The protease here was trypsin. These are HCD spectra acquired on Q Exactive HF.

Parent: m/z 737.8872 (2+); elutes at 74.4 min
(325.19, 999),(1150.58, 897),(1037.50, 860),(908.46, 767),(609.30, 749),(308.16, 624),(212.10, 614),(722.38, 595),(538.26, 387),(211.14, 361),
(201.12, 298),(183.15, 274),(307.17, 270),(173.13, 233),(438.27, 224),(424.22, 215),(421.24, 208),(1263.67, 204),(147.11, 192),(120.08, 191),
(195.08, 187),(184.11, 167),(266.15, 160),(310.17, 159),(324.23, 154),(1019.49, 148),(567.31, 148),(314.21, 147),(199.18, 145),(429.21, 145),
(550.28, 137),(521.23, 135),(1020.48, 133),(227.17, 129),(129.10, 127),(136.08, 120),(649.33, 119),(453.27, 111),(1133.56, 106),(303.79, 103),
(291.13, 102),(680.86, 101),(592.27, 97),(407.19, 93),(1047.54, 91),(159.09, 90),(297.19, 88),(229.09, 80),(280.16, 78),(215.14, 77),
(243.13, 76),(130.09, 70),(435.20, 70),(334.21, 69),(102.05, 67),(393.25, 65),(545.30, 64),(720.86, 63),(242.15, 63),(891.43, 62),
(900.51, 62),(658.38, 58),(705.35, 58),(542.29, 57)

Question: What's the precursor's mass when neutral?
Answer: M = (m/z − 1.00728) × 2 = 1473.760 Da.

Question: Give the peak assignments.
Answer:
| m/z | ion |
|---|---|
| 147.11 | y1 |
| 310.17 | y2 |
| 424.22 | y3 |
| 538.26 | y4 |
| 609.30 | y5 |
| 722.38 | y6 |
| 908.46 | y7 |
| 1037.50 | y8 |
| 1150.58 | y9 |
| 1263.67 | y10 |
| 680.86 | y11++ |
| 212.10 | b2 |
| 325.19 | b3 |
| 438.27 | b4 |
| 567.31 | b5 |
| 129.10 | y1-H2O |
| 130.09 | y1-NH3 |
| 407.19 | y3-NH3 |
| 521.23 | y4-NH3 |
| 592.27 | y5-NH3 |
| 705.35 | y6-NH3 |
| 891.43 | y7-NH3 |
| 1019.49 | y8-H2O |
| 1020.48 | y8-NH3 |
| 1133.56 | y9-NH3 |
| 195.08 | b2-NH3 |
| 307.17 | b3-H2O |
| 308.16 | b3-NH3 |
| 421.24 | b4-NH3 |
| 550.28 | b5-NH3 |
| 184.11 | a2 |
| 297.19 | a3 |
| 183.15 | int PL-CO |
| 199.18 | int LL-CO |
| 211.14 | int PL |
| 215.14 | int LE-CO |
| 227.17 | int LL |
| 229.09 | int NN |
| 243.13 | int LE |
| 324.23 | int PLL |
| 429.21 | int LEW |
| 453.27 | int PLLE |
| 542.29 | int LLEW |
| 102.05 | Imm-E |
| 136.08 | Imm-Y |
| 159.09 | Imm-W |

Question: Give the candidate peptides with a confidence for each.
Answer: NPLLEWLANNYK (0.99)

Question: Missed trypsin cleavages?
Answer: None were missed.

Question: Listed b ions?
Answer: b2, b3, b4 and b5.